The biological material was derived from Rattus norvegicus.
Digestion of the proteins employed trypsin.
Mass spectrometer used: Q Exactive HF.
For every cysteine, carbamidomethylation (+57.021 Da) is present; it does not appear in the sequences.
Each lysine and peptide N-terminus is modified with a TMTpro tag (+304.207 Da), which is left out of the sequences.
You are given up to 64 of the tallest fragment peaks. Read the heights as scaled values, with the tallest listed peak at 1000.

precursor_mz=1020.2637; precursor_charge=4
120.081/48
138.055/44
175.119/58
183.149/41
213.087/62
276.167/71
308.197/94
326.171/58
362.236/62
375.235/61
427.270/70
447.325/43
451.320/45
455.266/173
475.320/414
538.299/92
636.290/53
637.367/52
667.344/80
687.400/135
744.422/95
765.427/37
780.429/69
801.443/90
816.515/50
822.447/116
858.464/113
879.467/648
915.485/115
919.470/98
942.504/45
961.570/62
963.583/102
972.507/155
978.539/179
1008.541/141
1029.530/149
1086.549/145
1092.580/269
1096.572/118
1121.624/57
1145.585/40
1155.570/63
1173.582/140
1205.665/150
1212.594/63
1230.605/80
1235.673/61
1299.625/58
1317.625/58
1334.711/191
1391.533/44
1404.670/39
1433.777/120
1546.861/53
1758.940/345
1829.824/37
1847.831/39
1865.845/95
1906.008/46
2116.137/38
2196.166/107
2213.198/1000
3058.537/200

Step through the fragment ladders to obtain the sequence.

Neutral mass 4077.026 Da (precursor m/z 1020.2637, 4+).

y ions, from the C-terminus, starting at water plus a proton (19.018):
y1 175.119: +156.101 = R
y2 276.167: +101.048 = T
y3 375.235: +99.068 = V
y4 538.299: +163.064 = Y
y5 637.367: +99.068 = V
y6 765.427: +128.060 = Q
y7 822.447: +57.020 = G
y8 879.467: +57.020 = G
y9 978.539: +99.072 = V
y10 1092.580: +114.041 = N
y11 1205.665: +113.085 = L/I
y12 1334.711: +129.046 = E
y13 1433.777: +99.066 = V
y14 1546.861: +113.084 = L/I
y16 1758.940: +212.079 = a gap that fits D + P (order open)
y17 1906.008: +147.068 = F
y19 2116.137: +210.129 = a gap that fits L/I + P (order open)
y20 2213.198: +97.061 = P
The last y ion falls 1864.83 short of MH+, which corresponds to a gap (residues unknown)

Series: b; read from: N-terminus; start: a proton (1.007):
b1 362.236: +361.229 = G with the terminal +304.21
b2 475.320: +113.084 = L/I
b4 687.400: +212.080 = a gap that fits D + P (order open)
b5 744.422: +57.022 = G
b6 801.443: +57.021 = G
b7 858.464: +57.021 = G
b8 915.485: +57.021 = G
b9 972.507: +57.022 = G
b10 1029.530: +57.023 = G
b11 1086.549: +57.019 = G
b12 1173.582: +87.033 = S
b13 1230.605: +57.023 = G
b14 1317.625: +87.020 = S
b15 1404.670: +87.045 = S
b 1865.845: +461.175 = a gap (residues unknown)

The steps fix GL[gap 212.080]GGGGGGGSGSS[gap 461.175]P[gap 210.129]F[gap 212.079]LVELNVGGQVYVTR, where a mass stands for residues that they leave open. Leu and Ile weigh the same, so both are written L.

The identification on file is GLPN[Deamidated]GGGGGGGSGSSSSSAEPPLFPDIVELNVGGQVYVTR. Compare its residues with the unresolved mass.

212.080 = PN[Deamidated] (calculated 212.080)
461.175 = SSSAE (calculated 461.176)
210.129 = PL (calculated 210.137)
212.079 = PD (calculated 212.080)
Calculated mass 4077.025 Da; observed 4077.026 Da.

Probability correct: 0.98
Ion assignments: y1 at 175.119, y2 at 276.167, y3 at 375.235, y4 at 538.299, y5 at 637.367, y6 at 765.427, y7 at 822.447, y8 at 879.467, y9 at 978.539, y10 at 1092.580, y11 at 1205.665, y12 at 1334.711, y13 at 1433.777, y14 at 1546.861, y16 at 1758.940, y17 at 1906.008, y19 at 2116.137, y20 at 2213.198, b1 at 362.236, b2 at 475.320, b4 at 687.400, b5 at 744.422, b6 at 801.443, b7 at 858.464, b8 at 915.485, b9 at 972.507, b10 at 1029.530, b11 at 1086.549, b12 at 1173.582, b13 at 1230.605, b14 at 1317.625, b15 at 1404.670, b20 at 1865.845, y20-NH3 at 2196.166, b12-H2O at 1155.570, b13-H2O at 1212.594, b14-H2O at 1299.625, b20-H2O at 1847.831, a2 at 447.325, a12 at 1145.585, internal-PN[Deamidated] at 213.087, internal-PPL at 308.197, internal-LPN[Deamidated] at 326.171, internal-PPLF at 455.266, internal-PPLFPD at 667.344, immonium F at 120.081